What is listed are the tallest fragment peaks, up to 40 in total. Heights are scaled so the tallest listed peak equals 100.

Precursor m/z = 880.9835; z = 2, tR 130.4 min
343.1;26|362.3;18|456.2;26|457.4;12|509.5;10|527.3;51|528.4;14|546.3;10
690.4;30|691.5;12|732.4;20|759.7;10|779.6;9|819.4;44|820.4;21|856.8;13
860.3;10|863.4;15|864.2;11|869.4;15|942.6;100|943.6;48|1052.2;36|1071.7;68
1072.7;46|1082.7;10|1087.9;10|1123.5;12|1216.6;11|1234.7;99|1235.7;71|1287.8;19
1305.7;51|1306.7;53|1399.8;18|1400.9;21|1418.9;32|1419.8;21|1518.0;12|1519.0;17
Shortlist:
  (+57.02)-SVVIAYEPIWAIGTGK (prob. 0.70)
Measured neutral mass: 1759.952 Da
Fragment annotation:
343.1: b3
362.3: y4
456.2: b4
527.3: b5
546.3: y6
690.4: b6
691.5: b6 iso1
732.4: y7
759.7: y14^2+
819.4: b7
820.4: b7 iso1
942.6: y9
943.6: y9 iso1
1071.7: y10
1072.7: y10 iso1
1216.6: y11-18
1234.7: y11
1235.7: y11 iso1
1305.7: y12
1399.8: b12
1418.9: y13
1419.8: y13 iso1
1518.0: y14

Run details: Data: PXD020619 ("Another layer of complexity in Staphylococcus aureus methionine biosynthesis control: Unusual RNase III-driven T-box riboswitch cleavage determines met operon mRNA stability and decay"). The sample was obtained from Staphylococcus aureus subsp. aureus str. Newman. Recorded for this sample: strain: Newman; material: cells; medium: chemically defined medium without methionine; treatment: methionine addition after methionine deprivation; dose: 10 mM methionine; time: 60 min after methionine addition; method: Orbitrap Elite, label-free. The protease here was trypsin. Peptides were fragmented with CID. Fragment m/z values are accurate only to about 0.5.